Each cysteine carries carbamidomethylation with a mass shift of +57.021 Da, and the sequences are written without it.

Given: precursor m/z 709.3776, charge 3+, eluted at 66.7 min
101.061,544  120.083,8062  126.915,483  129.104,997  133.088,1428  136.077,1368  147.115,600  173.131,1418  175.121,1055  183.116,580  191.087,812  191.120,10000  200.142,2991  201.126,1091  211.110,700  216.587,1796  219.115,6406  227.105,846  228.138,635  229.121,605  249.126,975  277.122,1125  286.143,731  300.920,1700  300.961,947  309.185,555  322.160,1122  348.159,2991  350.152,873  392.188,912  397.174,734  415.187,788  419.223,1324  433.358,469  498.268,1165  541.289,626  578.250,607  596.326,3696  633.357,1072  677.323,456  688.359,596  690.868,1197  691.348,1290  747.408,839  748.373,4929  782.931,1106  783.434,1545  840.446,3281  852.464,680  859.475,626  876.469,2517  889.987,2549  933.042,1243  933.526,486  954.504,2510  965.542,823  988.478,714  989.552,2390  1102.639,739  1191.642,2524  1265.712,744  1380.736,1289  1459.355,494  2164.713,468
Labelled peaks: 175.121: y1+, 748.373: y6+, 876.469: y7+, 989.552: y8+, 1102.639: y9+, 1265.712: y10+, 633.357: y10++, 1380.736: y11+, 690.868: y11++, 747.408: y12++, 782.931: y13++, 840.446: y14++, 889.987: y15++, 954.504: y16++, 219.115: b2+, 348.159: b3+, 191.120: a2+, 201.126: int(EV-CO), 211.110: int(EV-H2O), 229.121: int(EV), 249.126: int(FE-CO), 277.122: int(FE), 286.143: int(VDA), 392.188: int(IDY), 415.187: int(EVDA), 120.083: Imm-F, 136.077: Imm-Y, 783.434: y13++ iso1
Peptide call: AFEVDAIDYILKPFEAER
ID confidence: 0.99
Close rivals: -
Modified residues: none
Elemental formula: C99H148N22O30
Calculated monoisotopic mass: 2125.0732 Da
Backbone bonds with an ion: 12 of 17
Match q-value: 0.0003
Taxon: Carnobacterium divergens
Order not shown by the fragments: A1-F2, P13-E17

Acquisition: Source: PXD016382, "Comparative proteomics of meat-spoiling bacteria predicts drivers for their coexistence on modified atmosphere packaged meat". The sample: material: bacterial cells; medium: meat simulation medium; time: exponential growth phase. Proteins were proteolysed with trypsin. Which instrument and fragmentation? Q Exactive HF-X and HCD.